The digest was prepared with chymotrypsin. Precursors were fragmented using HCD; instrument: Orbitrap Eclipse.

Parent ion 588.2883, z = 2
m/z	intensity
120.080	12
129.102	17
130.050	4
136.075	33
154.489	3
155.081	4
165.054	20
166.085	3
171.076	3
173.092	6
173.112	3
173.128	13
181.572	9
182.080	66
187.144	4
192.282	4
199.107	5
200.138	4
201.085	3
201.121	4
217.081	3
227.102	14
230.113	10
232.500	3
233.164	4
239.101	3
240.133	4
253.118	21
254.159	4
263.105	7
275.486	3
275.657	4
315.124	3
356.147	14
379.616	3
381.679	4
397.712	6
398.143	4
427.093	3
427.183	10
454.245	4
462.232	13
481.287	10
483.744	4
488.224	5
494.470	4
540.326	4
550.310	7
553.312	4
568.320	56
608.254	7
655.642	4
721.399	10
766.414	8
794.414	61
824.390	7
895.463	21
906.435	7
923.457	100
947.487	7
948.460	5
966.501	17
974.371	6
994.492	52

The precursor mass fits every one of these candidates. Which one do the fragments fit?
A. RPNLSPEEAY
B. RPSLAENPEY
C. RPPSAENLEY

The answer is RPNLSPEEAY, option A.

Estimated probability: 99%
Identified fragments: 923.46 (b8); 182.08 (y1); 794.41 (b7); 568.32 (b5); 994.49 (b9); 136.08 (imm(Y)); 253.12 (y2); 895.46 (a8); 966.50 (a9); 356.15 (internal-PEE); 227.10 (internal-PE); 462.23 (b8^2+); 173.13 (internal-LS-CO); 481.29 (b4); 427.18 (internal-PEEA); 766.41 (a7); 906.44 (b8-NH3); 608.25 (y5); 550.31 (b5-H2O); 397.71 (b7^2+); 173.09 (internal-EA-CO); 199.11 (internal-PE-CO); 254.16 (b2); 275.66 (b5-H2O^2+); 540.33 (a5); 201.12 (internal-LS); 201.09 (internal-EA)